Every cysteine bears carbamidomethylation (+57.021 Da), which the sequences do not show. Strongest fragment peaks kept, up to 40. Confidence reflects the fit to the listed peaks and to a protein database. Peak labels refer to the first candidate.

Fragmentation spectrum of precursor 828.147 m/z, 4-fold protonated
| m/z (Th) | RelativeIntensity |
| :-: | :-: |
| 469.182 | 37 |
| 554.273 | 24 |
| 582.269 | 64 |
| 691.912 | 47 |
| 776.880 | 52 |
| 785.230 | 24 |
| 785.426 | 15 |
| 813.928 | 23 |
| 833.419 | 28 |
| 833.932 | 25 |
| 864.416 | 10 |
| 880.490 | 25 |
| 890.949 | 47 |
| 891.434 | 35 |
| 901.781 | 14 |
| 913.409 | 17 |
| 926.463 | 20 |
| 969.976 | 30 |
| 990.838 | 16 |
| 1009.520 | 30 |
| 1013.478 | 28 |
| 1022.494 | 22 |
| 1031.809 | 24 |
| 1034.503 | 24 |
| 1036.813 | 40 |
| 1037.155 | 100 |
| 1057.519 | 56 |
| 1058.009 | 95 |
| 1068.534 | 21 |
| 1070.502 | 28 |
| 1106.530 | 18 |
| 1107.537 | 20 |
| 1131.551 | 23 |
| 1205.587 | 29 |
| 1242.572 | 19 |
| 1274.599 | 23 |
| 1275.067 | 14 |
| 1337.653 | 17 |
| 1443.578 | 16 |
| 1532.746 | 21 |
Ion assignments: 1037.155: y27+++ M+1; 776.880: y13++; 890.949: y15++; 1036.813: y27+++; 1009.520: y8; 969.976: y17++; 1205.587: y21++; 833.419: y14++; 1070.502: y28+++; 880.490: y7; 926.463: y16++; 1242.572: b11; 913.409: b17-H2O++; 1337.653: y11
Putative peptide: VTAEDFVHDVEQSADISQNDVEETSRIFK via the M+1 peak
Confidence: good, 85%
Formula: C141H218N38O54
Share of listed intensity explained: 39%
Bonds covered: 12 of 28
Organism: Homo sapiens
Order taken from the database: A3-H8, D9-E11, S17-Q18, N19-V21, E23-K29

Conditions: The analysed material came from Homo sapiens. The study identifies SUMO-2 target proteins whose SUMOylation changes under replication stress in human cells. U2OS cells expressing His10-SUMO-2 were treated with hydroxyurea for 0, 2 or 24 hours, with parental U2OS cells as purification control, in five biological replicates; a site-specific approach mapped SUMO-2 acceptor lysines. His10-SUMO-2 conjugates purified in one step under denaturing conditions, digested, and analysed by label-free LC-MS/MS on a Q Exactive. The sample: strain: U2OS; treatment: hydroxyurea; time: 2 h; extract: His10-SUMO-2 conjugate purification (denaturing). Digestion of the proteins employed trypsin. Fragmented by HCD.